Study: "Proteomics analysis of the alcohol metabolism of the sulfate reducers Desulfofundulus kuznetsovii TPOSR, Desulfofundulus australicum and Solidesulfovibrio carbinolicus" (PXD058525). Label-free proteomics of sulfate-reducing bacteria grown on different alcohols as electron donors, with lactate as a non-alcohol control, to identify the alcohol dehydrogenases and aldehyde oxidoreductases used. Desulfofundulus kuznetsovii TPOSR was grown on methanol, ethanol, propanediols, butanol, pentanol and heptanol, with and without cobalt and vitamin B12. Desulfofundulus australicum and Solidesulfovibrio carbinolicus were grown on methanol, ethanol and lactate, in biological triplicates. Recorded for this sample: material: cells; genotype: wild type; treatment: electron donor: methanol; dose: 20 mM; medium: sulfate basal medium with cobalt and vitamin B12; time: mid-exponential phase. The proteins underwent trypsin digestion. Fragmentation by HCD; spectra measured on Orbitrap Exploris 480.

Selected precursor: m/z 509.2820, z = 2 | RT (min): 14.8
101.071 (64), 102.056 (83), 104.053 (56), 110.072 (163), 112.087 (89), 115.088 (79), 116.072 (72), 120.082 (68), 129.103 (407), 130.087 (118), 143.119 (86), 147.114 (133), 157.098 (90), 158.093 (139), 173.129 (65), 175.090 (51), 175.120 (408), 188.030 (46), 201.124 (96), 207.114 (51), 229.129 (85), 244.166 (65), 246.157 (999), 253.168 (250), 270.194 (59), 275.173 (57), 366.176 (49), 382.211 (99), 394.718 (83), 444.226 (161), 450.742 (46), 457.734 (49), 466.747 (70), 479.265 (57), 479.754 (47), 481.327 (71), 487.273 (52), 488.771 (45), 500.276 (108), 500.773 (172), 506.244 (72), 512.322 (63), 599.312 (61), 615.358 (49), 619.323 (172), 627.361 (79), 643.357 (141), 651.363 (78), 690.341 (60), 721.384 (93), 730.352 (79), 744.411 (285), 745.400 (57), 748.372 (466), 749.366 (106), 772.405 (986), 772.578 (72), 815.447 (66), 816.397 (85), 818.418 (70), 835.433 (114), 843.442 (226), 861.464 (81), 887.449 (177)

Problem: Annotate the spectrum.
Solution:
175.120 → y1 +R
246.157 → y2 +A
506.244 → y4 +ME
619.323 → y5 +L
748.372 → y6 +E
270.194 → b2 +IR
512.322 → b4 +EL
643.357 → b5 +M
772.405 → b6 +E
843.442 → b7 +A
158.093 → y1-NH3
229.129 → y2-NH3
730.352 → y6-H2O
366.176 → y6-NH3(2+)
887.449 → y7-NH3
444.226 → y7-NH3(2+)
253.168 → b2-NH3
382.211 → b3-NH3
744.411 → a6
815.447 → a7
500.276 → prec-H2O(2+)
500.773 → prec-NH3(2+)
102.056 → Imm-E
104.053 → Imm-M
112.087 → Imm-R-NH3

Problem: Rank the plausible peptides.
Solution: IRELMEAR (99%)

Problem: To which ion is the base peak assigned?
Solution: m/z 246.157 is due to y2, that is, the last 2 residues (AR), charge 1+.